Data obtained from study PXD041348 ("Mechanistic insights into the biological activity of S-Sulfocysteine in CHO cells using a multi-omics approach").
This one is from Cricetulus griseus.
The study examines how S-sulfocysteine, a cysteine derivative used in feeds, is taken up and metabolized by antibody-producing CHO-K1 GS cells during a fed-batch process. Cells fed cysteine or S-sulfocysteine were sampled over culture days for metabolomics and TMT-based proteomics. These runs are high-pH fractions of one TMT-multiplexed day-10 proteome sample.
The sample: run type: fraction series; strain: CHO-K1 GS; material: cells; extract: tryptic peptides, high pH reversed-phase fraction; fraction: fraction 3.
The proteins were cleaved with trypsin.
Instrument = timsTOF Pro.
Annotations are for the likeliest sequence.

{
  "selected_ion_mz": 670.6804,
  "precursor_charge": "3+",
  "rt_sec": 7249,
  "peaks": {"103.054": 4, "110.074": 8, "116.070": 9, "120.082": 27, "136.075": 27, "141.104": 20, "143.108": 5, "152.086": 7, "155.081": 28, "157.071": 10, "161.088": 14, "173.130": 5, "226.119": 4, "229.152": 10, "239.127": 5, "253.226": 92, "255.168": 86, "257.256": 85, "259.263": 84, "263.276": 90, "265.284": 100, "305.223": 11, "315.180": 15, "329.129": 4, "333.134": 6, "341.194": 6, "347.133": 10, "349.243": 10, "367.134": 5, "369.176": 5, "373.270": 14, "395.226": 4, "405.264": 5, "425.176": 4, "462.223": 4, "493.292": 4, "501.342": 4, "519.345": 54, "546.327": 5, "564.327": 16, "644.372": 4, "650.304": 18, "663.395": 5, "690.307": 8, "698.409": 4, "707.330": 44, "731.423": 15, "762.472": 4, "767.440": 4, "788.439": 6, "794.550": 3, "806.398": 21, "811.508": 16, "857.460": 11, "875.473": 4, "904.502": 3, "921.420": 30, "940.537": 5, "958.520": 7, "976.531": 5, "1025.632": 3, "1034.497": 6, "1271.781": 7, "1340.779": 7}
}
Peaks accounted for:
ion	m/z
y5	650.30
y6	707.33
y7	806.40
y8	921.42
y9	1034.50
b2	519.35
b4	731.42
b5	788.44
b6	875.47
b7	976.53
y6-17	690.31
b2-18	501.34
b6-18	857.46
b7-18	958.52
int. GPA	226.12
int. PAC[Carbamidomethyl]	329.13
int. DVGP	369.18
immonium F	120.08
Proposed sequence: [TMTpro]-TLPDGSTIDVGPAC[Carbamidomethyl]FR, 99%
Mods: a TMTpro tag on the N-terminus and carbamidomethylation on C14 | Formula: C81[13C]7H141N21[15N]2O28S | Calculated mass: 2009.0213 Da | Error: -0.9 ppm | Intensity explained: 24% | Order not shown by the fragments: T1-L2, P3-D4, P12-R16